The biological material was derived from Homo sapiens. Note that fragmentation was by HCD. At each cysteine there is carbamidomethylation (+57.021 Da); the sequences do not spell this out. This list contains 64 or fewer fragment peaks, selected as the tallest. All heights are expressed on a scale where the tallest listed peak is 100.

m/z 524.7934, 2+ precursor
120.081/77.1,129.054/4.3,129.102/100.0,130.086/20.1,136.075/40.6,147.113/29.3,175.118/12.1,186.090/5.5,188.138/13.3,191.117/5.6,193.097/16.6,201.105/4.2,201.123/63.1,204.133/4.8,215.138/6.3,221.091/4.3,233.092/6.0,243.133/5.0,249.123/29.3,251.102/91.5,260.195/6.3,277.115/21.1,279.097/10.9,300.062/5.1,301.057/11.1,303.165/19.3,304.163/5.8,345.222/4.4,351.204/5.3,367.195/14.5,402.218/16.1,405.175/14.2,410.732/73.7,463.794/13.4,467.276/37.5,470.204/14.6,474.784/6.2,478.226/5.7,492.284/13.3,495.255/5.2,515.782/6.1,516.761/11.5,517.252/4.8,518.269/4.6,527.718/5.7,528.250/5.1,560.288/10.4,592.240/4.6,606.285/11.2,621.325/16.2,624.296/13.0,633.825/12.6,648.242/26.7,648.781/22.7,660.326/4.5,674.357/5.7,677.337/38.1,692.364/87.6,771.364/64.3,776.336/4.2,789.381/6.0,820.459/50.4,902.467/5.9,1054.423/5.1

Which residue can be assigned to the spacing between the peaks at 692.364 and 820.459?
The spacing of 128.095 matches lysine (K), whose residue mass is 128.095.

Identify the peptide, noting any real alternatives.
DIKAEMTLK
Reliability: fairly high
Competing matches: nothing close

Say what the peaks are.
  129.102 y1-H2O
  130.086 y1-NH3
  147.113 y1
  201.123 a2
  260.195 y2
  402.218 y7-NH3++
  410.732 y7++
  467.276 y8++
  492.284 y4
  515.782 precursor-H2O++
  621.325 y5
  674.357 y6-H2O
  692.364 y6
  771.364 b7-H2O
  789.381 b7
  820.459 y7
  902.467 b8